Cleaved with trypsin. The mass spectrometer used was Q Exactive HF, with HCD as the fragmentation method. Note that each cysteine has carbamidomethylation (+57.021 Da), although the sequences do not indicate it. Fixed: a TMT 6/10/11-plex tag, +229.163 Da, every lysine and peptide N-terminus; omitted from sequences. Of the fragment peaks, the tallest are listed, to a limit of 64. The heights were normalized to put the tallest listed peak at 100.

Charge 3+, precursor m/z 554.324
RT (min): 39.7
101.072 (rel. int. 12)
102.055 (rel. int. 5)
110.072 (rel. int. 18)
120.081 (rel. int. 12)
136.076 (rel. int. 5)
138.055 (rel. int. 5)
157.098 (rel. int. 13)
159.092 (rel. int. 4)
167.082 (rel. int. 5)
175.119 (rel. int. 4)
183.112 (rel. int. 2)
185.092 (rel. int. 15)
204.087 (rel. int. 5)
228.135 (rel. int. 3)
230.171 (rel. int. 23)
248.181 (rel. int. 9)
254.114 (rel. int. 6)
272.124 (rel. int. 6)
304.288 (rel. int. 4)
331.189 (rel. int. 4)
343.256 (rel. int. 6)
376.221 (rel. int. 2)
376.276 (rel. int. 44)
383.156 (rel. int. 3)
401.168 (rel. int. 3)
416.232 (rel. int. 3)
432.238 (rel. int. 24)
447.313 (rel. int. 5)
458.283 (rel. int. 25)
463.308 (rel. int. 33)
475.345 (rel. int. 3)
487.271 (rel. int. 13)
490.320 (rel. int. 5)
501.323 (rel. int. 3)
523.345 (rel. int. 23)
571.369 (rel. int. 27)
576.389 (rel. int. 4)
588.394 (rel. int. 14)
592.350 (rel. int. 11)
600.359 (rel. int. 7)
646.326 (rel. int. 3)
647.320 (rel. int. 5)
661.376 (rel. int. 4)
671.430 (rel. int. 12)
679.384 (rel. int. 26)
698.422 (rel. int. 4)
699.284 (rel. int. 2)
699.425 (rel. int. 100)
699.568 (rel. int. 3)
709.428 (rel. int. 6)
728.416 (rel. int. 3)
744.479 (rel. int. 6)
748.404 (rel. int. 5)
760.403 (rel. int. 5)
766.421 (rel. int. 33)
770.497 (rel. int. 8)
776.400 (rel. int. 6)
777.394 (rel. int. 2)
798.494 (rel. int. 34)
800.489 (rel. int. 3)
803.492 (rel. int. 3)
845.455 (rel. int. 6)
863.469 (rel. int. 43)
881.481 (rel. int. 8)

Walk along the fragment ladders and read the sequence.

Neutral precursor mass: 1659.950 Da, from m/z 554.324 at charge 3+.

From a start of water plus a proton (19.018), the y ions read from the C-terminal end:
y1 376.276: +357.258 = K(+229.16)
y2 463.308: +87.032 = S
y3 592.350: +129.042 = E
y4 679.384: +87.034 = S
y5 766.421: +87.037 = S
y6 863.469: +97.048 = P
The gap from the last y ion to the whole peptide (MH+) is 797.49, which corresponds to a gap, not read here

For the b series, read from the N-terminus and start from a proton (1.007):
b1 343.256: +342.249 = L/I with the terminal +229.16
b2 458.283: +115.027 = D
b3 571.369: +113.086 = L/I
b4 699.425: +128.056 = Q
b5 798.494: +99.069 = V

Record: peptide IDLQVPSSESK, matched; mass 1659.945 Da, calculated. Caveat: nothing in these steps tells L from I.

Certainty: 99%
Peak labels:
imm(Q): 101.07
imm(E): 102.06
int PS-CO: 157.10
int PS-H2O: 167.08
int PS: 185.09
int QV: 228.14
intact tag: 230.17
int PSS-H2O: 254.11
int PSS: 272.12
y4-H2O++: 331.19
b1: 343.26
y1: 376.28
int PSSE: 401.17
y6++: 432.24
b2: 458.28
y2: 463.31
b3: 571.37
y3: 592.35
y4-H2O: 661.38
a4: 671.43
y4: 679.38
b4: 699.43
y5-H2O: 748.40
y5: 766.42
a5: 770.50
b5: 798.49
y6-H2O: 845.46
y6: 863.47